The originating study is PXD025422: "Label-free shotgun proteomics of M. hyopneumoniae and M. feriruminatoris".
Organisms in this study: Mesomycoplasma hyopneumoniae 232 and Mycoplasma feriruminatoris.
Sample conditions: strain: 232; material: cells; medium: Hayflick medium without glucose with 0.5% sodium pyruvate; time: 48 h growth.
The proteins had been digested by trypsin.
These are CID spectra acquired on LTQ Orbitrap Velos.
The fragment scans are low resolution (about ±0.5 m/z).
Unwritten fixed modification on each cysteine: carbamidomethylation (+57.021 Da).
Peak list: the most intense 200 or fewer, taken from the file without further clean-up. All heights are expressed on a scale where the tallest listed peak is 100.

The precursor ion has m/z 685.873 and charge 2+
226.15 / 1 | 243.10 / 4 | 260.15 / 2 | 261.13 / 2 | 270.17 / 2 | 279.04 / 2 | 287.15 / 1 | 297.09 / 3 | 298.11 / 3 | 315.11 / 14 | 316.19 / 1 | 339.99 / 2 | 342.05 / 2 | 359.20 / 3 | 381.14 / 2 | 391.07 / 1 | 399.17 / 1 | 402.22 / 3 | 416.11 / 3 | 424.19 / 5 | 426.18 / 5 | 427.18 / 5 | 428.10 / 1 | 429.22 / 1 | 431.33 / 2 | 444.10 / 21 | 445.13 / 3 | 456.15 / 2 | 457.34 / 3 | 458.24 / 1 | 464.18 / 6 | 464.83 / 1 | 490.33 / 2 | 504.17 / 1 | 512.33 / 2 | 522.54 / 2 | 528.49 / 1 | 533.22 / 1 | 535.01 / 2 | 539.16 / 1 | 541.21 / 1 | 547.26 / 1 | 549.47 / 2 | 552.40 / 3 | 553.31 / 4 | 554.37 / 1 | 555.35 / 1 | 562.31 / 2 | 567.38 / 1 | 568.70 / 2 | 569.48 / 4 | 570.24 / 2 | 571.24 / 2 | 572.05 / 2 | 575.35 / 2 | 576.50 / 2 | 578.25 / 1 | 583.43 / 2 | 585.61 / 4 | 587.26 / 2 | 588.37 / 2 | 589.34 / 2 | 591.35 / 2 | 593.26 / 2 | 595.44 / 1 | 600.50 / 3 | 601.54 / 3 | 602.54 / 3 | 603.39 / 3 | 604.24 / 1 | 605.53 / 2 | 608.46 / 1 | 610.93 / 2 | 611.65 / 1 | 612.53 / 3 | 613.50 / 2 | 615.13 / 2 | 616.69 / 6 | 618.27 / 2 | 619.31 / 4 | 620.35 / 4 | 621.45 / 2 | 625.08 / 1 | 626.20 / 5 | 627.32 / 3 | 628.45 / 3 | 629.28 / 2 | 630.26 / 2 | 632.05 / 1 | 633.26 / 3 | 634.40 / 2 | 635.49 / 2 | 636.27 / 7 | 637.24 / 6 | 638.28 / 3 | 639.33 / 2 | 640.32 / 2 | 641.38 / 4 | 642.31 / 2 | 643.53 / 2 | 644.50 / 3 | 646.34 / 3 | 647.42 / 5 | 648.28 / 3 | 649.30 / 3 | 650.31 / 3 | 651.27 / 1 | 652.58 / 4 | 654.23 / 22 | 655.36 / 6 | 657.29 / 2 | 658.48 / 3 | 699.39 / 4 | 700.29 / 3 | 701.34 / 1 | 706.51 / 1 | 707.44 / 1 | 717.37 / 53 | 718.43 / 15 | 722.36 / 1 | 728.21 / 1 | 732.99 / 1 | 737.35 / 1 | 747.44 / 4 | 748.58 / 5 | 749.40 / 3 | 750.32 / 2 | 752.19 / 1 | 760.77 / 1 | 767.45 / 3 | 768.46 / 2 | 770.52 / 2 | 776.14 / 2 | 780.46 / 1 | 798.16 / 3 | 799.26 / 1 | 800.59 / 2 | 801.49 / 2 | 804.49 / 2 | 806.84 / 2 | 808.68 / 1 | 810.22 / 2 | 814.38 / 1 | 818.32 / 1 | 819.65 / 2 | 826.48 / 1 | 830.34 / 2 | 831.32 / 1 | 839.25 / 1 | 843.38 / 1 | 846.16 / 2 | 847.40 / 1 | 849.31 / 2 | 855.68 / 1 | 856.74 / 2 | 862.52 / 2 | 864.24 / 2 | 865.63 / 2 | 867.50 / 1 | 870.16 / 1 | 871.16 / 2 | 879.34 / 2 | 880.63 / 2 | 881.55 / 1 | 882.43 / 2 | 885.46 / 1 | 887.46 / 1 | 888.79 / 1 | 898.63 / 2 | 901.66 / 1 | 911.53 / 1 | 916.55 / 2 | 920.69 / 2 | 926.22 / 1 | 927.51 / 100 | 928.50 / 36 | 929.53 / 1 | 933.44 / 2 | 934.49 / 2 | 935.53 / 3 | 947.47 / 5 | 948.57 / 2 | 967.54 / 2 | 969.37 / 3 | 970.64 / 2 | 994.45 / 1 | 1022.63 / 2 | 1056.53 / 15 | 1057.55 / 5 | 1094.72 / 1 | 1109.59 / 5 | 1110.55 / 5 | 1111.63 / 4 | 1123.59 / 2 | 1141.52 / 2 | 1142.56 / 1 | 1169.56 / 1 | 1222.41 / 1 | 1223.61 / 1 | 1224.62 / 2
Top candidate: NSLEPIPPVYNK
Confidence: 99%
Formula: C63H99N15O19 | Backbone bonds with an ion: 6 of 11 | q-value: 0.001 | Protein match: DUF31 domain-containing protein (mhp367, Q600T7) | Organism: Mesomycoplasma hyopneumoniae | Measured neutral mass: 1369.731 Da | Order taken from the database: N1-L3, P5-I6, P8-V9, N11-K12
Ion assignments: 424.19 -> y3 | 620.35 -> y5 | 717.37 -> y6 | 927.51 -> y8 | 1056.53 -> y9 | 315.11 -> b3 | 444.10 -> b4 | 654.23 -> b6 | 947.47 -> b9 | 1110.55 -> b10 | 243.10 -> y2-H2O | 297.09 -> b3-H2O | 426.18 -> b4-H2O | 427.18 -> b4-NH3 | 636.27 -> b6-H2O | 428.10 -> b4-NH3 iso1 | 445.13 -> b4 iso1 | 655.36 -> b6 iso1 | 718.43 -> y6 iso1 | 928.50 -> y8 iso1 | 948.57 -> b9 iso1 | 1057.55 -> y9 iso1 | 1111.63 -> b10 iso1